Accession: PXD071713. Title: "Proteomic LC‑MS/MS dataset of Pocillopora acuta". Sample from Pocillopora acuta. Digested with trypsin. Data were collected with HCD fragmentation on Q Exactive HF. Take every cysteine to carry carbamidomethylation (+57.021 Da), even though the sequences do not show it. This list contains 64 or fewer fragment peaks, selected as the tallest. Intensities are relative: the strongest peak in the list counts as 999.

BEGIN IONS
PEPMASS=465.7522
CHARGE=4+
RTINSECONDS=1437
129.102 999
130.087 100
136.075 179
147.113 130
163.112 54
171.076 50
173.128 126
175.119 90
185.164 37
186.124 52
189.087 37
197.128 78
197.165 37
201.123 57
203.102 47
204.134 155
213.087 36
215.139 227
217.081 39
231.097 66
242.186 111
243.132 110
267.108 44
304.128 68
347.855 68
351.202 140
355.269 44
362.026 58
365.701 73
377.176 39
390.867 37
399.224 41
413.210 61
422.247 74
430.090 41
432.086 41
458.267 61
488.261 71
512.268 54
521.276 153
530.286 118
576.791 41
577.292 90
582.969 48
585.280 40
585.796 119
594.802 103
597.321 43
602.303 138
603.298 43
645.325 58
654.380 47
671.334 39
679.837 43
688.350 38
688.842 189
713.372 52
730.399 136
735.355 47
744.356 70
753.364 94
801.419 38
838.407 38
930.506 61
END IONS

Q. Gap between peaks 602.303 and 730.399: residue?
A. That is a gap of 128.096, so it matches lysine (K) (residue mass 128.095).

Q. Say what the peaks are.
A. y_1 (147.113), y_2 (204.134), y_3 (351.202), y_4 (488.261), y_5 (602.303), y_6 (730.399), y_6²⁺ (365.701), y_7²⁺ (422.247), y_8 (930.506), y_9²⁺ (530.286), y_10²⁺ (594.802), y_11²⁺ (645.325), y_12²⁺ (688.842), y_13²⁺ (753.364), y_15³⁺ (582.969), b_2 (242.186), b_3 (355.269), y_1-H2O (129.102), y_1-NH3 (130.087), y_2-H2O (186.124), y_5-NH3 (585.280), y_6-NH3 (713.372), y_9-H2O²⁺ (521.276), y_10-H2O²⁺ (585.796), y_12-H2O²⁺ (679.837), y_13-H2O²⁺ (744.356), b_6-H2O (654.380), internal ST-H2O (171.076), internal SL-CO (173.128), internal ST (189.087), internal SL (201.123), internal TE-CO (203.102), internal TE-H2O (213.087), internal LE-CO (215.139), internal ES (217.081), internal TE (231.097), internal LE (243.132)

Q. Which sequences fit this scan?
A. LKLESTEESLKNHFGK [99%]

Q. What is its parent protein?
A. RRM domain-containing protein (pdam_00019346, A0A3M6V0W7, Pocillopora damicornis), residues 20 to 35.

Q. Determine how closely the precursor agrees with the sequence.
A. The mass error is +0.4 ppm, as the calculated m/z is 465.7520.